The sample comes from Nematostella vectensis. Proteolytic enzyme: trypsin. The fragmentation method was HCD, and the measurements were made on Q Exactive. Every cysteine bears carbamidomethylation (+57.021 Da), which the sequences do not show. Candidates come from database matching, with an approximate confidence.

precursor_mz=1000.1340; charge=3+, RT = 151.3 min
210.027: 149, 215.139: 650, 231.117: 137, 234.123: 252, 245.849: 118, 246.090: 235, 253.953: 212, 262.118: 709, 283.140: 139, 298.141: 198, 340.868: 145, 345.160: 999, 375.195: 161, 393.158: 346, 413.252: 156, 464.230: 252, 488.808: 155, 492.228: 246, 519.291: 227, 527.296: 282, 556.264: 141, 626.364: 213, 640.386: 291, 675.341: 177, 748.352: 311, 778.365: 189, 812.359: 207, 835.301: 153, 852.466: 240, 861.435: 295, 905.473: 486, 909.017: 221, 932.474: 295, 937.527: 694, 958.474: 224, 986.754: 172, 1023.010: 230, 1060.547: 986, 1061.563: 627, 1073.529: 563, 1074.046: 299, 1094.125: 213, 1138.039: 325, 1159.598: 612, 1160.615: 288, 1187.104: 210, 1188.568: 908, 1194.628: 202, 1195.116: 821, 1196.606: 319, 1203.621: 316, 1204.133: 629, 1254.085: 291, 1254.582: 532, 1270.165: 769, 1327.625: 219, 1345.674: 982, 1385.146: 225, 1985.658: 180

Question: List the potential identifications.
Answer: VMNFMTETEDELNVWVQAINDSKER 0.99

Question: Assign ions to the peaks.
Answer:
ion	m/z
y(4)	519.291
y(6)	748.352
y(7)	861.435
y(8)	932.474
y(9)	1060.547
y(10)	1159.598
y(11)	1345.674
y(16)(2+)	958.474
y(17)(2+)	1023.010
y(18)(2+)	1073.529
y(19)(2+)	1138.039
y(20)(2+)	1188.568
y(21)(2+)	1254.085
y(22)(2+)	1327.625
b(2)	231.117
b(3)	345.160
b(4)	492.228
a(4)	464.230
internal-MNF	393.158
y(21)(2+) 13C	1254.582

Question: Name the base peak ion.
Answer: Peak at m/z 345.160, assigned b(3): the first 3 residues (VMN), charge 1+.

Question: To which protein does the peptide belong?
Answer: Myosin VIIa (NEMVEDRAFT_v1g162932, A7RUQ0), residues 990 to 1014.

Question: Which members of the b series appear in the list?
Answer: b2, b3 and b4.